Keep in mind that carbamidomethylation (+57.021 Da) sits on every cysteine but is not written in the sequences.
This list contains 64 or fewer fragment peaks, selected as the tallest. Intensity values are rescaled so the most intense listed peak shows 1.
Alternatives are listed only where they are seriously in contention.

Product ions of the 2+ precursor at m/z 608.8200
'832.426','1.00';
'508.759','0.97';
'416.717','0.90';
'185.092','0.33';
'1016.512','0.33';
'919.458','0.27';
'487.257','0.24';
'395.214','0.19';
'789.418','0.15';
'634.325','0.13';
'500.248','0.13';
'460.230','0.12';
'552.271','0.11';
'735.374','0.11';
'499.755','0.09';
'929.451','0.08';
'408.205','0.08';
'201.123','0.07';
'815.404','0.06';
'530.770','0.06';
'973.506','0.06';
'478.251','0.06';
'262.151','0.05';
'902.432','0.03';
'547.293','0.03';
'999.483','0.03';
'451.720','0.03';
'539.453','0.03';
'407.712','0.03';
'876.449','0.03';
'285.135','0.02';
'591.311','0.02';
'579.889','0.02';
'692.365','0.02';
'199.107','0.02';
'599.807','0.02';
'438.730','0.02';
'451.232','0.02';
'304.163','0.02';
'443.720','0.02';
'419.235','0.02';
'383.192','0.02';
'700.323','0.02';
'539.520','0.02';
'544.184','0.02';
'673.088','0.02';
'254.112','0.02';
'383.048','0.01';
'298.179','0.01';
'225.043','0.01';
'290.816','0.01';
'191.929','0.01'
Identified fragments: y(2) (262.151), y(4) (547.293), y(5) (634.325), y(6) (735.374), y(7) (832.426), y(7)++ (416.717), y(8) (919.458), y(8)++ (460.230), y(9) (1016.512), y(9)++ (508.759), y(10)++ (552.271), b(2) (201.123), b(3) (298.179), y(7)-NH3 (815.404), y(7)-H2O++ (407.712), y(7)-NH3++ (408.205), y(8)-NH3 (902.432), y(8)-H2O++ (451.232), y(8)-NH3++ (451.720), y(9)-NH3 (999.483), y(9)-H2O++ (499.755), y(9)-NH3++ (500.248), precursor-H2O++ (599.807), internal SP (185.092), internal PT (199.107), internal PSPT (383.192)
Potential peptides:
1. LSPSPTSQ[Deamidated]RSR, probability 0.85
2. LSPSPTSQR[Deamidated]SR, probability 0.15
Theoretical neutral mass: 1215.6208 Da
Bond coverage: 8 of 10
Protein match: Prelamin-A/C (LMNA, P02545)
Residues: 389-399
Residues the ladder does not order: Q8-R9, S10-R11

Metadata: The sample was prepared from Homo sapiens. The sample: material: exosomes (extracellular vesicles) from AML blasts; clinical group: acute myeloid leukemia; method: LC-MS/MS, Q Exactive. Digestion: trypsin. The spectra were recorded with HCD fragmentation.